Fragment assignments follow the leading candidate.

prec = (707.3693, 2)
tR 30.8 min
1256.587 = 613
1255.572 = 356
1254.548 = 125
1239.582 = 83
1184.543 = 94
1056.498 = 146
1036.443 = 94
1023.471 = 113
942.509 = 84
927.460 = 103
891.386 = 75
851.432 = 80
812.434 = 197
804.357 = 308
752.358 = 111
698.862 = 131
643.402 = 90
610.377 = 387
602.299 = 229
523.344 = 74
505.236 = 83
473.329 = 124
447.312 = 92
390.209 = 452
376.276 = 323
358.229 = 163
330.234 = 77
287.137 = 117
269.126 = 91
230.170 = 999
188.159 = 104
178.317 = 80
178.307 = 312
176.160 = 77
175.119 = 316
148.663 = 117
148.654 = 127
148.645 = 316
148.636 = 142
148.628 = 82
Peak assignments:
* 376.276 = y1
* 523.344 = y2
* 610.377 = y3
* 812.434 = y5
* 927.460 = y6
* 1056.498 = y7
* 358.229 = b1
* 602.299 = b3
* 804.357 = b5
* 891.386 = b6
* 330.234 = a1
* 230.170 = intact tag
Best match: [TMT6plex]-QEDSDSFK[TMT6plex]
How sure: confident
Other possibilities: none in contention
Modifications: a TMT 6/10/11-plex tag on the N-terminus and a TMT 6/10/11-plex tag on K8
Precursor mass error: +3.6 ppm
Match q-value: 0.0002
Precursor neutral mass: 1412.724 Da
Looks chimeric with: [TMT6plex]-FGGTC[Carbamidomethyl]VGNSER/2 at m/z 706.84, with y1 175.119, y4 505.236, b5 752.358, b6 851.432, y10 1036.443

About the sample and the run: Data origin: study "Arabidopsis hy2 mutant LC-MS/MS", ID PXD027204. Sample origin: Arabidopsis thaliana. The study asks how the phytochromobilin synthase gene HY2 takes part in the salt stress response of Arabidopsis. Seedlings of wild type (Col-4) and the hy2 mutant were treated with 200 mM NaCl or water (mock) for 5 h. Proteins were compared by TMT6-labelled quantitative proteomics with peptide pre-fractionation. Sample conditions: strain: Col-4; material: seedlings; genotype: wild type; medium: half-strength Murashige and Skoog, 1% sucrose, agar; fraction: 5. The protease here was trypsin. Acquisition: HCD on Orbitrap Fusion Lumos.